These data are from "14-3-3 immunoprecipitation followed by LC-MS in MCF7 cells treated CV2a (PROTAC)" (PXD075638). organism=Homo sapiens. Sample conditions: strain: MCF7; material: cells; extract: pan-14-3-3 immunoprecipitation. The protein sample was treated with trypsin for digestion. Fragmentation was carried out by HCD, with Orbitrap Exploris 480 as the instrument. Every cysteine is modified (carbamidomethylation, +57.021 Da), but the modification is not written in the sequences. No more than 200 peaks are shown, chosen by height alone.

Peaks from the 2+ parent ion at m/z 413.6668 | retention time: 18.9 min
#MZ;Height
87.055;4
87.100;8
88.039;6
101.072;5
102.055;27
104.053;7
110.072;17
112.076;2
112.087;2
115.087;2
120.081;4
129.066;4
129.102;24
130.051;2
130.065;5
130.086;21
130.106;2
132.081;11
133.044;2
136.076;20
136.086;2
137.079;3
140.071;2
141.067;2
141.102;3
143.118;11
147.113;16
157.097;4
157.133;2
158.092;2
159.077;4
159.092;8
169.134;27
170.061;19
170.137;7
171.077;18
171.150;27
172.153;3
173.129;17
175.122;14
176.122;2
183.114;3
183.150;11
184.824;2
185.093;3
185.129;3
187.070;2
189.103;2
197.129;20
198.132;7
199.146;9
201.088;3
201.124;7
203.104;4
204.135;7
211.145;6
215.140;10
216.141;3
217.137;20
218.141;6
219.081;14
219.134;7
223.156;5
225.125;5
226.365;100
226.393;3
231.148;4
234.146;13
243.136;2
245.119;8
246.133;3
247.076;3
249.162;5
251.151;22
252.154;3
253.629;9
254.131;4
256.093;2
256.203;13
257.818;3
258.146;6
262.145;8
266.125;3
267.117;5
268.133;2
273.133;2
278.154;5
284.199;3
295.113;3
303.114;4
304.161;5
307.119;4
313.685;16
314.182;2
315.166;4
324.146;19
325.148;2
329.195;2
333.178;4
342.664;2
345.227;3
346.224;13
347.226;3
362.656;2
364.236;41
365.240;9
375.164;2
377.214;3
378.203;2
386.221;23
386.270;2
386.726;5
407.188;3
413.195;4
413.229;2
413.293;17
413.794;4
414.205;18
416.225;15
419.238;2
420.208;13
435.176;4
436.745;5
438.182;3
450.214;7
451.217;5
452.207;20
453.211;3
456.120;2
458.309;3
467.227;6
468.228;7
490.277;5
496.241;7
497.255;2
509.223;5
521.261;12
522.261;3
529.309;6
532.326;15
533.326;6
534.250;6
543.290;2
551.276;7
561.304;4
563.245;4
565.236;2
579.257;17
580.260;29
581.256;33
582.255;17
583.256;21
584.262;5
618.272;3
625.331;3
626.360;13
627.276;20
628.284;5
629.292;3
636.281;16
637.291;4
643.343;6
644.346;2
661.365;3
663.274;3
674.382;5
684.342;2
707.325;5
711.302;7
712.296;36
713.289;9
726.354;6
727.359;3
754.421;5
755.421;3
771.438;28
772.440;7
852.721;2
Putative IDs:
- DMAACMK [75%]
Observed mass: 825.319 Da
Ions assigned: 88.039 a1, 104.053 imm. M, 129.102 y1-H2O, 130.086 y1-NH3, 133.044 imm. C(cam), 147.113 y1, 219.081 a2, 247.076 b2, 278.154 y2, 438.182 y3, 509.223 y4, 580.260 y5, 711.302 y6